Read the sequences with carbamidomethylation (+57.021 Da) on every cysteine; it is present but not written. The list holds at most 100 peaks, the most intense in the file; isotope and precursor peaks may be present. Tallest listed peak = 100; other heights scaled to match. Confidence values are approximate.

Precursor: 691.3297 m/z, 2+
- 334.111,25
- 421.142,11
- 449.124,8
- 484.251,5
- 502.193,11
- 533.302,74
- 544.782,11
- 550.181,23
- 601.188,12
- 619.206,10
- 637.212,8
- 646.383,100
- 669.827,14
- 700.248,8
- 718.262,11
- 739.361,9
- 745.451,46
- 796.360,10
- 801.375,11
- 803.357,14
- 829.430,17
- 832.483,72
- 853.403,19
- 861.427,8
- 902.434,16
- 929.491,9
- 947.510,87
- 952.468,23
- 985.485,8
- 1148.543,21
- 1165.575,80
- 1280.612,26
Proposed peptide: TDW(+31.99)DSVIVSEAK - 90%
PTMs: dioxidation on W3
Molecular formula: C59H92N14O24
Calculated mass: 1380.6409 Da
Bond coverage: 7 of 11
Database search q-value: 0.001
Neutral mass: 1380.645 Da
Annotated peaks:
533.302,y5
646.383,y6
745.451,y7
832.483,y8
947.510,y9
1165.575,y10
1280.612,y11
550.181,b4
637.212,b5
929.491,y9-H2O
1148.543,y10-NH3
619.206,b5-H2O
718.262,b6-H2O

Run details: Sampled organism(s): Arabidopsis thaliana. Conditions of this sample: strain: Col-0; time: 2.5 weeks growth; medium: soil, 16 hour photoperiod. The peptides come from proteins digested with trypsin. Spectra from Q Exactive.